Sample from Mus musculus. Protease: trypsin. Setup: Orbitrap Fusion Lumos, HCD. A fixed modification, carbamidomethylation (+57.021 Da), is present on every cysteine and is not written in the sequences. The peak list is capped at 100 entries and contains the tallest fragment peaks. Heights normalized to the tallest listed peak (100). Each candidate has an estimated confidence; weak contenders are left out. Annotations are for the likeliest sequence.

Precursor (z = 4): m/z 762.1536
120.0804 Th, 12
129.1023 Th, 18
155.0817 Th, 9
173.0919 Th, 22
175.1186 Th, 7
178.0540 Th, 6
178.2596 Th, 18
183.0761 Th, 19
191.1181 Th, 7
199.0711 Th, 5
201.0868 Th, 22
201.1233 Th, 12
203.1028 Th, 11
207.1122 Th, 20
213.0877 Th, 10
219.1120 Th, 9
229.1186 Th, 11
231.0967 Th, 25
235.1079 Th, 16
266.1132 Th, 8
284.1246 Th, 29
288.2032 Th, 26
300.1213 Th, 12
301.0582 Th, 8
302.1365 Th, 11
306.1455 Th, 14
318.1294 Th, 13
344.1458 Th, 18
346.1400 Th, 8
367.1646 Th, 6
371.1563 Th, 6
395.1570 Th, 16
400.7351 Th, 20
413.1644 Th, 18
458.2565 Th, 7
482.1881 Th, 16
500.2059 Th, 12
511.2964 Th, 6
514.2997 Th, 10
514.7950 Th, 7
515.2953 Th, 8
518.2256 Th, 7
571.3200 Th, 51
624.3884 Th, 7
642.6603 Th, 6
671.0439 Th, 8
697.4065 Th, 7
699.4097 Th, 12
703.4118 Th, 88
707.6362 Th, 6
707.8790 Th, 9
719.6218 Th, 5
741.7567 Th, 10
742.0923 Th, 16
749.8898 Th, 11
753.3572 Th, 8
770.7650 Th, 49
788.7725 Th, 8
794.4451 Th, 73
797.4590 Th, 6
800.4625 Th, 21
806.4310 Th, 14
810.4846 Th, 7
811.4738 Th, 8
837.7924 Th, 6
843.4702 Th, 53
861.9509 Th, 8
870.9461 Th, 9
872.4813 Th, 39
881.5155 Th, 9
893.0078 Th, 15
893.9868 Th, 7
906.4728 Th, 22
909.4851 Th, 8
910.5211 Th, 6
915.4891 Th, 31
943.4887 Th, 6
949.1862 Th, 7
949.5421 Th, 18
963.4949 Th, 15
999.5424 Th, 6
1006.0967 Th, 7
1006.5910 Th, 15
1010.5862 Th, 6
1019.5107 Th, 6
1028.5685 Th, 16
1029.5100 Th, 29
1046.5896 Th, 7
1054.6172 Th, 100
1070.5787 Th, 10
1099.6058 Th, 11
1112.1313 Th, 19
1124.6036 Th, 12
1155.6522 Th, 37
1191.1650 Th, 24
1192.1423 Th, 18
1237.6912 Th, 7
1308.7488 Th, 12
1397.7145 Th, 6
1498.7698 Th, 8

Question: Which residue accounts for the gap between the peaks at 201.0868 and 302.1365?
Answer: gap=101.0497; residue=threonine (T); residue mass=101.0477

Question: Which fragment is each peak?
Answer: 120.0804 (F immonium), 155.0817 (internal GP), 173.0919 (a2), 175.1186 (y1), 183.0761 (b2-H2O), 191.1181 (internal FA-CO), 201.0868 (b2), 203.1028 (internal TE-CO), 207.1122 (internal SF-CO), 213.0877 (internal DP), 219.1120 (internal FA), 231.0967 (internal TE), 235.1079 (internal SF), 284.1246 (b3-H2O), 288.2032 (y2), 300.1213 (internal SDP), 302.1365 (b3), 306.1455 (internal SFA), 318.1294 (internal TES), 371.1563 (internal ASDP), 400.7351 (y7 2+), 413.1644 (b4-H2O), 500.2059 (b5-H2O), 514.2997 (y4), 514.7950 (y9 2+), 515.2953 (y9 2+ isotope), 571.3200 (y5), 699.4097 (y6), 703.4118 (y19 3+), 741.7567 (y20 3+), 742.0923 (y20 3+ isotope), 770.7650 (y21 3+), 794.4451 (y22 3+), 800.4625 (y7), 811.4738 (y15 2+), 843.4702 (y23 3+), 872.4813 (y24 3+), 893.0078 (y16 2+), 915.4891 (y8), 949.1862 (y26 3+), 949.5421 (y17 2+), 1006.0967 (y18 2+), 1006.5910 (y18 2+ isotope), 1028.5685 (y9), 1054.6172 (y19 2+), 1099.6058 (y10), 1112.1313 (y20 2+), 1155.6522 (y21 2+), 1191.1650 (y22 2+)

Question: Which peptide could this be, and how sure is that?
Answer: EATESFASDPILYRPVAVALDTKGPEIR [0.99]
Likely interfering peptide: VEDMAELTCLNEASVLHNLK (3+, m/z 762.71): 229.1186 (b2), 344.1458 (b3), 511.2964 (y4), 810.4846 (y7), 881.5155 (y8), 1124.6036 (y10), 1237.6912 (y11), 1397.7145 (y12), 1498.7698 (y13)